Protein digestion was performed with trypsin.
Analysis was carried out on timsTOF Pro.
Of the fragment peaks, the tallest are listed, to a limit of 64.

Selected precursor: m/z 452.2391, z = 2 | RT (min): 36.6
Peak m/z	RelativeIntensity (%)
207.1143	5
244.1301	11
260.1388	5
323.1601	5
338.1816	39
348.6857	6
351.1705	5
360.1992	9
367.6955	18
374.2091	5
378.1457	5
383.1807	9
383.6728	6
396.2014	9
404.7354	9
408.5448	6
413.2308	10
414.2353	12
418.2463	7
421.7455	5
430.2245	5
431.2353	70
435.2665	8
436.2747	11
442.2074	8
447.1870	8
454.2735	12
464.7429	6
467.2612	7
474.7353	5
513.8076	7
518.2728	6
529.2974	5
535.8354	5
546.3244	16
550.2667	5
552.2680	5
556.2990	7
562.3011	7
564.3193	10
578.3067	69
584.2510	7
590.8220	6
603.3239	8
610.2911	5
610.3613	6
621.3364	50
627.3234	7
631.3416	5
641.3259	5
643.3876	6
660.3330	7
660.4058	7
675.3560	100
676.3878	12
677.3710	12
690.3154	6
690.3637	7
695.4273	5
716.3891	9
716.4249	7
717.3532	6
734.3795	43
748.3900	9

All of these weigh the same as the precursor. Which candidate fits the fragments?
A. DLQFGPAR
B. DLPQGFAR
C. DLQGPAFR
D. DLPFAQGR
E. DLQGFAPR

DLPFAQGR (D). Matched fragment ions of the b and y series: 2 for A, 3 for B, 2 for C, 5 for D and 2 for E.

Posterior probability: 0.98
Assignments: [(338.1816, "y6++"), (360.1992, "y3"), (431.2353, "y4"), (578.3067, "y5"), (675.3560, "y6")]